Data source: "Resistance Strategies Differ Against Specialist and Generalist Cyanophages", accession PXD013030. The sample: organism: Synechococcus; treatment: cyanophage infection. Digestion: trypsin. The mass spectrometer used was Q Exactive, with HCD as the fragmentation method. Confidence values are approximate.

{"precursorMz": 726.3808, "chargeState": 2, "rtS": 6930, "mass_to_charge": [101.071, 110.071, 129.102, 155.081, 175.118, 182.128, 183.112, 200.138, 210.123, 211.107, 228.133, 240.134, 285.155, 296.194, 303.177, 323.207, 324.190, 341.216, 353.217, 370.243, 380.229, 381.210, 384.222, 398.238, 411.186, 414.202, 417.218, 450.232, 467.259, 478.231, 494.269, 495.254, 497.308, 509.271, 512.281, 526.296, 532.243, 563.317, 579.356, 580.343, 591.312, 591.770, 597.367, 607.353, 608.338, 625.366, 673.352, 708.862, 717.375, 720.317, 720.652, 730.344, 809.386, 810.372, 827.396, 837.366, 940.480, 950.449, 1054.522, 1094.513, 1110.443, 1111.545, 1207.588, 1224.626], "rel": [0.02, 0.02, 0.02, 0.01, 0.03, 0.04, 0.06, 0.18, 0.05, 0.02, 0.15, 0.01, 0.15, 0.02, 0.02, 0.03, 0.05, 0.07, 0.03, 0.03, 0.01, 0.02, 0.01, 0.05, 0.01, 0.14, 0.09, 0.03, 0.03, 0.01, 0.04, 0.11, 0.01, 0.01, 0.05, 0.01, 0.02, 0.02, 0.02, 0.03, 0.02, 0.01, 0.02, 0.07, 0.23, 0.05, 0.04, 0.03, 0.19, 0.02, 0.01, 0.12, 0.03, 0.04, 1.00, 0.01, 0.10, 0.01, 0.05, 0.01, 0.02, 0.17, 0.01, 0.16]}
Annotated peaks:
| m/z | ion |
|---|---|
| 827.396 | y7 |
| 608.338 | b6-NH3 |
| 717.375 | prec-H2O^2 |
| 200.138 | a2 |
| 1111.545 | y10 |
| 1224.626 | y11 |
| 285.155 | int. LGN |
| 228.133 | b2 |
| 414.202 | y7^2 |
| 730.344 | y6 |
| 495.254 | b5-NH3 |
| 940.480 | y8 |
| 417.218 | y3 |
| 607.353 | b6-H2O |
| 341.216 | b3 |
| 324.190 | b3-NH3 |
| 210.123 | b2-H2O |
| 625.366 | b6 |
| 398.238 | b4 |
| 1054.522 | y9 |
| 512.281 | b5 |
| 810.372 | y7-NH3 |
| 494.269 | b5-H2O |
| 809.386 | y7-H2O |
| 370.243 | a4 |
| 175.118 | y1 |
| 323.207 | b3-H2O |
| 211.107 | b2-NH3 |
| 597.367 | a6 |
| 303.177 | y2 |
| 532.243 | y4 |
| 101.071 | a1 |
| 381.210 | b4-NH3 |
| 380.229 | b4-H2O |
| 1094.513 | y10-NH3 |
| 411.186 | int. PPTD |
| 384.222 | int. VLGN |
Top candidate: QVLGNLPPTDNQR, high
Modified residues: none; Backbone bonds with an ion: 10 of 12; Order taken from the database: Q1-V2, P8-T9